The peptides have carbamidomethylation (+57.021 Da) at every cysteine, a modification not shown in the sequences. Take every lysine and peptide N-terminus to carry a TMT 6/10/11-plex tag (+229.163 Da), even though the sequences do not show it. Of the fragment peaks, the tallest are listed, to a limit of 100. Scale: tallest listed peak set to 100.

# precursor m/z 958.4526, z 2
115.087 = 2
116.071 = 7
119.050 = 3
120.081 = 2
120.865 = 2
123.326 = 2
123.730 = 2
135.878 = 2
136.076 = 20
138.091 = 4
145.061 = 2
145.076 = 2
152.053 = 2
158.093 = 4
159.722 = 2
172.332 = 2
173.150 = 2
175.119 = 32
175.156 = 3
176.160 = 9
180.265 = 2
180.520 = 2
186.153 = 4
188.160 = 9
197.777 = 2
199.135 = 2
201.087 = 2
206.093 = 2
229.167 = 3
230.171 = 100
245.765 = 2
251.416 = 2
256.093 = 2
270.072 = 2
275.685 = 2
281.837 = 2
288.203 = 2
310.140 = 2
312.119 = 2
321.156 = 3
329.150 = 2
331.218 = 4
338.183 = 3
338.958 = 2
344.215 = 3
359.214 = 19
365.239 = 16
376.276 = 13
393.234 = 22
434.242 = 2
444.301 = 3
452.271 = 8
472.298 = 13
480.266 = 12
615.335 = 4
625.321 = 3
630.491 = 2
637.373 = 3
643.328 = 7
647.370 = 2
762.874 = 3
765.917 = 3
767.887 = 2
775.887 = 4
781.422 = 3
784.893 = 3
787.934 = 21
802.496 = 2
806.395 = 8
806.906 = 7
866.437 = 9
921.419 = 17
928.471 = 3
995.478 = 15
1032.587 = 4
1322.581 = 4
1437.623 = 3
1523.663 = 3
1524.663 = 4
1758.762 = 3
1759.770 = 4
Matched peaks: [(175.12, "y1"), (338.18, "y2"), (866.44, "y7"), (995.48, "y8"), (1523.66, "y12"), (393.23, "b1"), (480.27, "b2"), (643.33, "b3"), (806.40, "b4"), (921.42, "b5"), (1322.58, "b9"), (158.09, "y1-NH3"), (321.16, "y2-NH3"), (434.24, "y3-NH3"), (625.32, "b3-H2O"), (365.24, "a1"), (452.27, "a2"), (615.34, "a3"), (136.08, "imm Y"), (230.17, "tag ion"), (1524.66, "y12 isotope")]
Possible identities:
1. YSYYDESQGE[Methyl]IYR (confidence 0.90)
Chemical formula: C84[13C]4H123N18[15N]O29 | Share of listed intensity explained: 56% | Species: Mus musculus | Observed mass: 1914.891 Da

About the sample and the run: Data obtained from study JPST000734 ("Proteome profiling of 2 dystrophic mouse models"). The sample was prepared from Mus musculus. Sample details: strain: C57BL/6 background; material: tibialis anterior muscle; health: mixed: healthy and Duchenne muscular dystrophy models; multiplexed genotypes: wild type, mdx, mdx52 (3 mice each); fraction: IEF fraction 33. The protein sample was treated with trypsin for digestion. MS2 spectra: HCD, acquired on Q Exactive.